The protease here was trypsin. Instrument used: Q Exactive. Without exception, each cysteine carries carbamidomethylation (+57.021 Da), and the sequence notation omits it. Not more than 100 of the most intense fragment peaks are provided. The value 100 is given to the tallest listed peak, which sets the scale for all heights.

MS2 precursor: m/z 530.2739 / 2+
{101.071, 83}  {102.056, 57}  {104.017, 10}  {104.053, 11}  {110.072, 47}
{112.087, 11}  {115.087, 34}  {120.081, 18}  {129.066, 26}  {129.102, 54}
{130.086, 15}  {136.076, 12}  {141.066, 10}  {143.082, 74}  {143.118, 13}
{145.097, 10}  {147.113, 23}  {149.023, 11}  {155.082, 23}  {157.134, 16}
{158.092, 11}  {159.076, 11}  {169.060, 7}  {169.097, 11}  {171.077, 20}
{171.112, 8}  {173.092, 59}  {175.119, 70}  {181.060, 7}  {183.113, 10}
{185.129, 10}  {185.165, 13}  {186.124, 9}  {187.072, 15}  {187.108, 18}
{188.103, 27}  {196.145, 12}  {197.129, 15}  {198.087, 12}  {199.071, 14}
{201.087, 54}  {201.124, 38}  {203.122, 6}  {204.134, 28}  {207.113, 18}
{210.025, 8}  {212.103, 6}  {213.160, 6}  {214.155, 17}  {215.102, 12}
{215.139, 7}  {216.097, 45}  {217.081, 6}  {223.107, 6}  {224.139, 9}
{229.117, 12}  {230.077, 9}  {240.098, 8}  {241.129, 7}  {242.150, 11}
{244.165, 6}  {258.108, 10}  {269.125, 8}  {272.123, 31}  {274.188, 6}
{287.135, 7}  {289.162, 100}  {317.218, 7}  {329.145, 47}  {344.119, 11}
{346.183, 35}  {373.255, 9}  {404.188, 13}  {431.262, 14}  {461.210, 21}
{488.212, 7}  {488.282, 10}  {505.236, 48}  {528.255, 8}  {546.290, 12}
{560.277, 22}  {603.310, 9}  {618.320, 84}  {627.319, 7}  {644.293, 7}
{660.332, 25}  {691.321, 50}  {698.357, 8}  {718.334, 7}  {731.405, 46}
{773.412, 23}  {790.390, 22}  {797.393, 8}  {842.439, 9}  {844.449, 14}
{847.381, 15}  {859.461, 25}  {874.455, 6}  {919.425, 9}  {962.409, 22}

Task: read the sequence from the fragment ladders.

For the precursor at m/z 530.2739 in charge state 2+, the neutral mass is 1058.533 Da.

y series | from C-terminus | start H2O + H+ (19.018):
y1 175.119: +156.101 = R
y2 289.162: +114.043 = N
y3 404.188: +115.026 = D
y4 505.236: +101.048 = T
y5 618.320: +113.084 = L/I
y6 731.405: +113.085 = L/I
y7 859.461: +128.056 = Q
Going from the last y ion to the whole peptide (MH+): 200.08 = a mass that would fit A + E

Stepping through the b ions from the N-terminus, beginning from a proton (1.007):
b2 201.087: +200.080 = a mass that would fit A + E
b3 329.145: +128.058 = Q

Reading, N- to C-terminus: {200.080}QLLTDNR (unresolved stretches are given as masses). Each L may be isoleucine.

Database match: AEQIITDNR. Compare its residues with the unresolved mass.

AE accounts for the 200.080 gap (calc. 200.080).
Whole peptide: calculated 1058.536 Da, measured 1058.533.

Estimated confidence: very high, 99%
Assigned peaks:
- 101.071: Q immonium
- 102.056: E immonium
- 112.087: R-NH3 immonium
- 158.092: y1-NH3
- 173.092: a2
- 175.119: y1
- 201.087: b2
- 289.162: y2
- 329.145: b3
- 404.188: y3
- 488.212: y4-NH3
- 505.236: y4
- 618.320: y5
- 731.405: y6
- 842.439: y7-NH3
- 859.461: y7